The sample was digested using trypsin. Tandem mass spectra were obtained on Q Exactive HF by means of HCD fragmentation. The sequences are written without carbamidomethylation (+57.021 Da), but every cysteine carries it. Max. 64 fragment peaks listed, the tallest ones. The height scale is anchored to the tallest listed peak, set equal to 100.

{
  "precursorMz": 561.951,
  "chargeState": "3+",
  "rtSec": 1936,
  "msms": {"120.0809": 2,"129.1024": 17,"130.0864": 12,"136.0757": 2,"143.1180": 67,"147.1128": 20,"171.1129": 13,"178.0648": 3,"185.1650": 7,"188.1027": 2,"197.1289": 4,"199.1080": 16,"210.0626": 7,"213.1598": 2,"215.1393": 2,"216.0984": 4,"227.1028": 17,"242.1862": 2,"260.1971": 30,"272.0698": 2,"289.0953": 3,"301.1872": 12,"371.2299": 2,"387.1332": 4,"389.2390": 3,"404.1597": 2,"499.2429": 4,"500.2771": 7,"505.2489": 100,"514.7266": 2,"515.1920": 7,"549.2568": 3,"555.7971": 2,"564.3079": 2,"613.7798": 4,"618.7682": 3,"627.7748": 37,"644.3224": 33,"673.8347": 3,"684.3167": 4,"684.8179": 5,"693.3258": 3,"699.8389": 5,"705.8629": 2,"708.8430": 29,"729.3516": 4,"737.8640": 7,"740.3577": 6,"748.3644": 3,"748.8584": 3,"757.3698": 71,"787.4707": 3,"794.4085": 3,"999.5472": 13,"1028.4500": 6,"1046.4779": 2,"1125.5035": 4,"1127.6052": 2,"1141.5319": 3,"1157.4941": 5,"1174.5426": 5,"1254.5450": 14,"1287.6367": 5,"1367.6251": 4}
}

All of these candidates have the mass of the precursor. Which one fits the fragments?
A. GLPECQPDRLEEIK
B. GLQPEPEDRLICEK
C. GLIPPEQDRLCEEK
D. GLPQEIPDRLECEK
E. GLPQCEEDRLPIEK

Pick A, GLPECQPDRLEEIK.

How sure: high
Fragment assignments: 129.1024 is y1-H2O | 130.0864 is y1-NH3 | 143.1180 is a2 | 147.1128 is y1 | 171.1129 is b2 | 199.1080 is internal PE-CO | 227.1028 is internal PE | 242.1862 is y2-H2O | 260.1971 is y2 | 289.0953 is internal CQ | 371.2299 is y3-H2O | 387.1332 is internal PEC | 389.2390 is y3 | 500.2771 is y8^2 | 505.2489 is y12^3 | 515.1920 is internal PECQ | 555.7971 is y9-NH3^2 | 564.3079 is y9^2 | 644.3224 is y10^2 | 699.8389 is y11-H2O^2 | 708.8430 is y11^2 | 740.3577 is internal PDRLEE | 748.3644 is y12-H2O^2 | 748.8584 is y12-NH3^2 | 757.3698 is y12^2 | 787.4707 is y6 | 999.5472 is y8 | 1127.6052 is y9 | 1287.6367 is y10